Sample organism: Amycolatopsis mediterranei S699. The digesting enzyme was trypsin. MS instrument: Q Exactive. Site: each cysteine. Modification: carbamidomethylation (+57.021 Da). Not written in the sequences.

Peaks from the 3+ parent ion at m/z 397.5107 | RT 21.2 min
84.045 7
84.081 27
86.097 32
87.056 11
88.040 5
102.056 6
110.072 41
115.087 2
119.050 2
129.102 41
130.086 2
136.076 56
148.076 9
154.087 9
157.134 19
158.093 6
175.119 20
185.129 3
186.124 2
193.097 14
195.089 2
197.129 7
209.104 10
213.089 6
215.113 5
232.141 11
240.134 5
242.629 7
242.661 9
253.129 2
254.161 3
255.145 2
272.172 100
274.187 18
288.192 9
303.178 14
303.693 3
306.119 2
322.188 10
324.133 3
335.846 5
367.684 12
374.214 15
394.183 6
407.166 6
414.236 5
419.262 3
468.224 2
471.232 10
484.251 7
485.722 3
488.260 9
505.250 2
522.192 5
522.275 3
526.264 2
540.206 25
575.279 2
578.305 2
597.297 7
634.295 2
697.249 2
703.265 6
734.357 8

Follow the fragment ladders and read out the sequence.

Precursor neutral mass is 1189.510 Da (m/z 397.5107, charge state 3+).

The y series goes from the C-terminus, and its starting value is water plus a proton (19.018):
y1 175.119: +156.101 = R
y2 232.141: +57.022 = G
y3 303.178: +71.037 = A
y4 374.214: +71.036 = A
y5 488.260: +114.046 = N
Whole peptide (MH+) minus the last y ion: 702.26 = residues not identified by this step

From the N-terminus, the b series, with one proton (1.007) as its origin:
b2 195.089: +194.082 = a gap consistent with G + H
b3 324.133: +129.044 = E
b5 540.206: +216.073 = a gap consistent with D + T, or E + S
b6 703.265: +163.059 = Y

So far the sequence reads [194.082 Da]E[216.073 Da]YNAAGR, with masses in place of the unread parts.

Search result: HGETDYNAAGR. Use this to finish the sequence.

194.082 Da is HG, whose residues add up to 194.080.
216.073 Da is TD, whose residues add up to 216.075.
Whole peptide: calculated 1189.511 Da, measured 1189.510.

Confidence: 0.99
Marked peaks: immonium Y (136.076), immonium H (110.072), b5+ (540.206), y1+ (175.119), y4+ (374.214), y3+ (303.178), immonium N (87.056), y2+ (232.141), y5-NH3+ (471.232), y5+ (488.260), immonium E-H2O (84.045), immonium E (102.056), y1-NH3+ (158.093), b4++ (213.089), b4-H2O+ (407.166), b6+ (703.265), y2-NH3+ (215.113), immonium D (88.040), b5-H2O+ (522.192), b3+ (324.133), b2+ (195.089), y6-NH3+ (634.295), b3-H2O+ (306.119)